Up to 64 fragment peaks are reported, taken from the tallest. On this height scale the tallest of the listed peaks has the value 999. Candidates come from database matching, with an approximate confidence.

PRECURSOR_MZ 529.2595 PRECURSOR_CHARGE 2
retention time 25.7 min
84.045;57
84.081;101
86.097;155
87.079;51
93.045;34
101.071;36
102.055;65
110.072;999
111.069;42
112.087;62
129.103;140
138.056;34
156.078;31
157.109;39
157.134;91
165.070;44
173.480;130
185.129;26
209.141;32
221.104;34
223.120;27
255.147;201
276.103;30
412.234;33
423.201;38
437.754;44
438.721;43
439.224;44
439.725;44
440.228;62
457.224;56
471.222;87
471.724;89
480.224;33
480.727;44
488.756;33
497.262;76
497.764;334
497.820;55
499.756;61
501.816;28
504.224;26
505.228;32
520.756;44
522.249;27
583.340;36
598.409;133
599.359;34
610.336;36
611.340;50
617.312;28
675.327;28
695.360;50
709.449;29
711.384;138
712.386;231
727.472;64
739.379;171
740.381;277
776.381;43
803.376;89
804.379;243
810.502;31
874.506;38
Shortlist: {"RM[Oxidation]AEIGEHV": "90%"}
PTMs: oxidation on M2
Theoretical neutral mass: 1056.5022 Da
Precursor error: +2.1 ppm
Explained intensity: 38%
Backbone bonds with an ion: 3 of 8
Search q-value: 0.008
Species: Homo sapiens
Stretches of unproven order: R1-E4, G6-E7, H8-V9
Peak assignments:
84.045,E-18 immonium
86.097,L/I immonium
102.055,E immonium
110.072,H immonium
112.087,R-17 immonium
255.147,y2
423.201,y4-18
440.228,b4-64
497.262,prec-64^2
504.224,b4
520.756,prec-17^2
610.336,b6-64
617.312,b5
739.379,b7-64
803.376,b7

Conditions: Sample species: Homo sapiens. Protease treatment was omitted before the peptides were measured. Measured on Orbitrap Fusion (HCD).